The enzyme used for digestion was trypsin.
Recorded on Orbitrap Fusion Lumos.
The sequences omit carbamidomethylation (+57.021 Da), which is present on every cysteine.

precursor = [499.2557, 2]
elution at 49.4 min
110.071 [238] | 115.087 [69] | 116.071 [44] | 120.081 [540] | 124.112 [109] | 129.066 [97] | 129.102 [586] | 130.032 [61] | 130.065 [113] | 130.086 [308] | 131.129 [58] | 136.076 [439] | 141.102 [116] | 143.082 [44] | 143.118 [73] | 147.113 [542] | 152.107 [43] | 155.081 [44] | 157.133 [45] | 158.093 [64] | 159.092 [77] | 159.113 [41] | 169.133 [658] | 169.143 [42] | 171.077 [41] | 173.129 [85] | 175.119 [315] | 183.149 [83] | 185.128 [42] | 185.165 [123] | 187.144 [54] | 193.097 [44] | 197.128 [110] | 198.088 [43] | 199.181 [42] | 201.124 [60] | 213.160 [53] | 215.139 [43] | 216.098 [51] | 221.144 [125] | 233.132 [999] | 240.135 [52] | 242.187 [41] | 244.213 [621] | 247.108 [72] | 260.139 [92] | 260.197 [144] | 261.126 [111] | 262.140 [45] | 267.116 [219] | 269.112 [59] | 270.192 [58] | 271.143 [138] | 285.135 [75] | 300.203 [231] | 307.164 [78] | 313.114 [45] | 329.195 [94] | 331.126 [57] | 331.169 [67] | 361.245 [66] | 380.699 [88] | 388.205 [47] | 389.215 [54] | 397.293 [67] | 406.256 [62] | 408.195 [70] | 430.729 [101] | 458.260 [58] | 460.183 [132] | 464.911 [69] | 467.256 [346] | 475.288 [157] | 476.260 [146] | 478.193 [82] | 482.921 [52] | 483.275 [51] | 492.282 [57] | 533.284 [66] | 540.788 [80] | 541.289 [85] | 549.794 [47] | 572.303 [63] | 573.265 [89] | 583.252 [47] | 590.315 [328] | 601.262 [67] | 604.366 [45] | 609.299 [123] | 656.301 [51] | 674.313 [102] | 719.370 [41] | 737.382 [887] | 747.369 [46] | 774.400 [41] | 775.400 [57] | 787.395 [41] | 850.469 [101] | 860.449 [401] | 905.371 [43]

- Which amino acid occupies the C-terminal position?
  Lysine [K].

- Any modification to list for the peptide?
  Reportable modification: yes; oxidation on M1.

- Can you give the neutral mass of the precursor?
  That works out to 996.497 Da: (m/z − 1.00728) × 2.

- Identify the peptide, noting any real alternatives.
  M[Oxidation]IFDNTLK (very high)

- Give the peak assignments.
  233.132: a2, 737.382: y6, 129.102: y1-H2O, 147.113: y1, 120.081: imm. F, 467.256: prec-CH4SO++, 590.315: y5, 130.086: y1-NH3, 475.288: y4, 260.197: y2, 261.126: b2, 197.128: b2-CH4SO, 674.313: b6-CH4SO, 850.469: y7, 573.265: b5-CH4SO, 478.193: int. FDNT, 408.195: b3, 361.245: y3, 572.303: y5-H2O, 458.260: y4-NH3, 331.126: int. DNT, 313.114: int. DNT-H2O, 719.370: y6-H2O, 787.395: b7-CH4SO, 242.187: y2-H2O

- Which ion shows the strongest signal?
  The m/z 233.132 peak is a2, meaning the first 2 residues (MI), charge 1+, minus CO.

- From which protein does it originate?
  PCI domain containing protein (EHI_174890, C4LZL4), residues 383 to 390.